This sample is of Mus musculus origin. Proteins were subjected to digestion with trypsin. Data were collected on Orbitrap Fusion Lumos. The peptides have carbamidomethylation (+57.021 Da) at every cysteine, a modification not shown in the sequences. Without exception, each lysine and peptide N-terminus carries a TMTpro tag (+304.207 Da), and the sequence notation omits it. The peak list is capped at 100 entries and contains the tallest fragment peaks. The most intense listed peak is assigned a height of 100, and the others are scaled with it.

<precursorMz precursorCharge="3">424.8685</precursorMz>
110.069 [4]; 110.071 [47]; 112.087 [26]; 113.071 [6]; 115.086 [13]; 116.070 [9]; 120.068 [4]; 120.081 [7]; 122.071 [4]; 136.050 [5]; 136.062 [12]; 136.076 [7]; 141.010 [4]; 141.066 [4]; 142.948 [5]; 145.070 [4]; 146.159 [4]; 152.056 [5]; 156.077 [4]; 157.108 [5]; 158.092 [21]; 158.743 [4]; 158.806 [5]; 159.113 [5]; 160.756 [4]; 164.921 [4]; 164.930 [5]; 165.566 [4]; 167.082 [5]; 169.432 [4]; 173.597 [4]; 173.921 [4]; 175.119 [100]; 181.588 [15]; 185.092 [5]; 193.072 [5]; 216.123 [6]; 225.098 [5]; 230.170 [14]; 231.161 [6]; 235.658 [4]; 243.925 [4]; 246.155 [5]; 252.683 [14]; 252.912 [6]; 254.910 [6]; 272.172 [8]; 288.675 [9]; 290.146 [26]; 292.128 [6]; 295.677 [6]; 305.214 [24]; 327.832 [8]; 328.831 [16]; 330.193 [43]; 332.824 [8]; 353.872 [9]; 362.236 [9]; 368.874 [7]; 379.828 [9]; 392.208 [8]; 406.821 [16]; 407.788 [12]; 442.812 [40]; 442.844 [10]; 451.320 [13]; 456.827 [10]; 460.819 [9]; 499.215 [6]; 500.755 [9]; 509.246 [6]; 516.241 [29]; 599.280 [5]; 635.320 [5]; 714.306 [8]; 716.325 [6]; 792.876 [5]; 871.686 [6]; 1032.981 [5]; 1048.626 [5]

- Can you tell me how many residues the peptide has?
  A total of 7 residues.

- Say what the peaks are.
    112.087 imm(R-NH3)
  157.108 y1-H2O
  158.092 y1-NH3
  175.119 y1
  231.161 b1^2
  288.675 b2^2
  290.146 y2
  305.214 cleaved tag
  330.193 b3-H3PO4^2
  392.208 precursor-H3PO4^3
  499.215 y4-NH3
  500.755 b6-H3PO4^2
  516.241 y4
  599.280 y5-H3PO4
  714.306 y6-H3PO4

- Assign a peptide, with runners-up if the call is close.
  RDT(+79.97)PEDR (prob. 98%)

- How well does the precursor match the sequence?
  Taking 424.8683 as the calculated m/z, the error equals +0.4 ppm.

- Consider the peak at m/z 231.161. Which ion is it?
  The peak at m/z 231.161 is the ion b1^2, which here means the first residue (R), charge 2+.

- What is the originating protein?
  Proteasome assembly chaperone 1 (Psmg1, Q9JK23), residues 30 to 36.